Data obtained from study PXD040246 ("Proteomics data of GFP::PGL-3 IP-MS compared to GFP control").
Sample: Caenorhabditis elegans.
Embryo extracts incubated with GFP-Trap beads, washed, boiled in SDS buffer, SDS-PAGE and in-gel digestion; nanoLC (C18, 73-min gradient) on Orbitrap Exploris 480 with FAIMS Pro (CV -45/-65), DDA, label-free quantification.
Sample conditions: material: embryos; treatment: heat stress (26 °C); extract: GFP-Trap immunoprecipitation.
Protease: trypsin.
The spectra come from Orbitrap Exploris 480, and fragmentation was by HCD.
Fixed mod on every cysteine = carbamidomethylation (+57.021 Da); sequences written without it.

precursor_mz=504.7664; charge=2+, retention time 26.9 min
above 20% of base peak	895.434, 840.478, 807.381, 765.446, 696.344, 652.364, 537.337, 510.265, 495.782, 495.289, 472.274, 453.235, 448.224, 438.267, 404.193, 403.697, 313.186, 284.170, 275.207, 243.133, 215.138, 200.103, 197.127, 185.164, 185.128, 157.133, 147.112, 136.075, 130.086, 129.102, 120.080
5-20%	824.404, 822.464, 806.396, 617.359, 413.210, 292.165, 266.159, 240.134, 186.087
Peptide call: LAQWPEHK (0.99)
Mods: none; Calculated mass: 1007.5189 Da; Share of listed intensity explained: 52%; Organism: Caenorhabditis elegans; Cleavage: one end was not made by the enzyme; Residues the ladder does not order: none
Fragment ions: 129.102 is y1-H2O, 130.086 is y1-NH3, 147.112 is y1, 157.133 is a2, 185.128 is b2, 200.103 is int AQ, 266.159 is y2-H2O, 284.170 is y2, 313.186 is b3, 403.697 is y6-H2O++, 404.193 is y6-NH3++, 413.210 is y3, 448.224 is y7++, 510.265 is y4, 696.344 is y5, 806.396 is y6-H2O, 807.381 is y6-NH3, 824.404 is y6, 895.434 is y7